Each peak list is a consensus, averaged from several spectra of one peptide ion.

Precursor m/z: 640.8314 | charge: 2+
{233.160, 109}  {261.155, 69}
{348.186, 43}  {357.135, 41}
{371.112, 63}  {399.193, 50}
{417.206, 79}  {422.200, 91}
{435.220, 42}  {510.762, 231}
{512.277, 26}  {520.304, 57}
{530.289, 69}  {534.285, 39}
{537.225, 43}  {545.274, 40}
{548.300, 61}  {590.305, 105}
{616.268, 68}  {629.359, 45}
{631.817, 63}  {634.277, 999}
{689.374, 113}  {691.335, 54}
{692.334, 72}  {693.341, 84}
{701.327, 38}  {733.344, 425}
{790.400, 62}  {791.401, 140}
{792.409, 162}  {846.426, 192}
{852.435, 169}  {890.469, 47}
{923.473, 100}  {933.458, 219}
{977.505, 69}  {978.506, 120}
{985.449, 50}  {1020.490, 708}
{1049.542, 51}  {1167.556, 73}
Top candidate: LFSSLVPDGSMK
Match confidence: 0.99
Molecular formula: C57H93N13O18S
Explained intensity: 65%
Cleavages seen: 8 of 11
Stretches of unproven order: G9-K12
Fragment assignments: {"233.160": "a2", "261.155": "b2", "348.186": "b3", "357.135": "int PDGS", "417.206": "b4-H2O", "422.200": "y4", "435.220": "b4", "520.304": "a5", "530.289": "b5-H2O", "537.225": "y5", "548.300": "b5", "616.268": "y6-H2O", "629.359": "b6-H2O", "631.817": "precursor-H2O++", "634.277": "y6", "733.344": "y7", "846.426": "y8", "933.458": "y9", "1020.490": "y10", "1167.556": "y11"}

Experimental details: Derived from Zea mays. Fragmentation method: CID.